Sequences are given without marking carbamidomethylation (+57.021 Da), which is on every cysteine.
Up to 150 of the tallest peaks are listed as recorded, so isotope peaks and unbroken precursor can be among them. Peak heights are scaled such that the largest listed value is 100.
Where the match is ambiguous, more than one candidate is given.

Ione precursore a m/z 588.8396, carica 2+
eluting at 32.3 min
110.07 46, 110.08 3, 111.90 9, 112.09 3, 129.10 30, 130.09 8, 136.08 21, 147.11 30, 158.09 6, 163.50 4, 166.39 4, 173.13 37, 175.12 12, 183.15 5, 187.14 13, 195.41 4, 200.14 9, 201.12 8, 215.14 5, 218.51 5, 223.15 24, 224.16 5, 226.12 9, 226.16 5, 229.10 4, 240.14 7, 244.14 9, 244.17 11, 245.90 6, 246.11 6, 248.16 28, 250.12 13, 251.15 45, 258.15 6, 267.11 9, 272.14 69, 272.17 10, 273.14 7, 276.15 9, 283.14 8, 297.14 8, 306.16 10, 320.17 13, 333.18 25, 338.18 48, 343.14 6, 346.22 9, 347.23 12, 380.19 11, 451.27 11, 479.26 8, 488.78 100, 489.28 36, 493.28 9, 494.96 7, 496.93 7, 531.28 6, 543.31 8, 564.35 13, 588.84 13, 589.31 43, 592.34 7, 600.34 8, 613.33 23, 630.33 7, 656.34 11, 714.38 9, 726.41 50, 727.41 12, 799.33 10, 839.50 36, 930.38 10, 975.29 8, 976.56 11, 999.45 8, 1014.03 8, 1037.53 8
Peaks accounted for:
147.11 → y1
248.16 → y2
347.23 → y3
613.33 → y5
726.41 → y6
839.50 → y7
976.56 → y8
488.78 → y8 2+
201.12 → b2
338.18 → b3
451.27 → b4
564.35 → b5
129.10 → y1-H2O
130.09 → y1-NH3
320.17 → b3-H2O
173.13 → a2
588.84 → p 2+
223.15 → HL-CO internal
251.15 → HL internal
267.11 → HE internal
380.19 → IHE internal
479.26 → IHEV internal
493.28 → LIHE internal
110.07 → Imm-H
224.16 → HL-CO internal isotope
489.28 → y8 2+ isotope
727.41 → y6 isotope
Match: TVHLIHEVTK 0.99
PTMs: none
Elemental formula: C53H89N15O15
Monoisotopic mass: 1175.6663 Da
Precursor error: -1.4 ppm
Share of listed intensity explained: 57%
Bond coverage: 7 of 9
Source protein: Neutral alpha-glucosidase AB (GANAB, Q14697)
Position in protein: 75-84
Order not shown by the fragments: T1-V2, H6-E7

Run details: The sample is from Homo sapiens. Fragmentation | HCD.